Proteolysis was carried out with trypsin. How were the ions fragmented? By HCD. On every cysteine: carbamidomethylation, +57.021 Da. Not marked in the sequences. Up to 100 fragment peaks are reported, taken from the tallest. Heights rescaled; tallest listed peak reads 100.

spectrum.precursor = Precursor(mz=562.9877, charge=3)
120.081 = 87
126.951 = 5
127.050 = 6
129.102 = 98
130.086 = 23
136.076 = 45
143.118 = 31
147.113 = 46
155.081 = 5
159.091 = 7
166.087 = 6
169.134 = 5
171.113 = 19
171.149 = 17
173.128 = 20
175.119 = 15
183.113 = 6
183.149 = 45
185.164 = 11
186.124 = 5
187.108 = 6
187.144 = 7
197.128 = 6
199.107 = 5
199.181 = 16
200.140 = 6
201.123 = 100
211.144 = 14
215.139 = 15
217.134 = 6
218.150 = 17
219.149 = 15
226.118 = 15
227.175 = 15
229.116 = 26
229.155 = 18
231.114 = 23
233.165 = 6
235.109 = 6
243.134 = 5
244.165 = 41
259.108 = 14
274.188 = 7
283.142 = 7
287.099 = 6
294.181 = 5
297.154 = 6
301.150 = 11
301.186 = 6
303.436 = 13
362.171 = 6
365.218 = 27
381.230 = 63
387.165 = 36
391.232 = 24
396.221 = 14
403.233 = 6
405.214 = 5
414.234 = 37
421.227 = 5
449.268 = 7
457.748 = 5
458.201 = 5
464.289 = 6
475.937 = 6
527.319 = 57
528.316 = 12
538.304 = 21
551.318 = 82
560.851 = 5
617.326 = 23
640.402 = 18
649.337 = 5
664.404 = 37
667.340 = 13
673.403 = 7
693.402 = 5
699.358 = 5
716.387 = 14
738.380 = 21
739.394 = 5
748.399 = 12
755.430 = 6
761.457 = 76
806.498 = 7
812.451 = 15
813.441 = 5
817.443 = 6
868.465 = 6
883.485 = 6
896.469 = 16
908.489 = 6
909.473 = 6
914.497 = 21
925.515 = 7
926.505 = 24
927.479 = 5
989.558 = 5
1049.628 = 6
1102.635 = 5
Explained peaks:
mz,ion
120.08,imm F
129.10,y(1)-H2O
130.09,y(1)-NH3
147.11,y(1)
183.11,y(3)++
183.15,int. PI-CO
186.12,int. GK
187.11,int. SV
199.11,b(4)-NH3++
199.18,int. LI-CO
200.14,y(2)-H2O
201.12,y(2)-NH3
211.14,int. PI
218.15,y(2)
227.18,int. LI
229.12,int. IN(+0.98)
283.14,b(3)-H2O
287.10,int. N(+0.98)GN
301.15,b(3)
365.22,y(3)
381.23,y(7)++
396.22,b(4)-H2O
405.21,int. SVFA
414.23,b(4)
464.29,y(4)
527.32,b(5)
551.32,y(5)
640.40,b(6)
664.40,y(6)
755.43,b(7)
761.46,y(7)
812.45,b(8)
908.49,b(9)-H2O
909.47,b(9)-NH3
Top candidate: DGKLIIN(+0.98)GNPISVFAK
Confidence in the match: 99%
Alternative assignments: none found
PTMs: deamidation on N7
Formula: C77H127N19O23
Precursor error: +3.6 ppm
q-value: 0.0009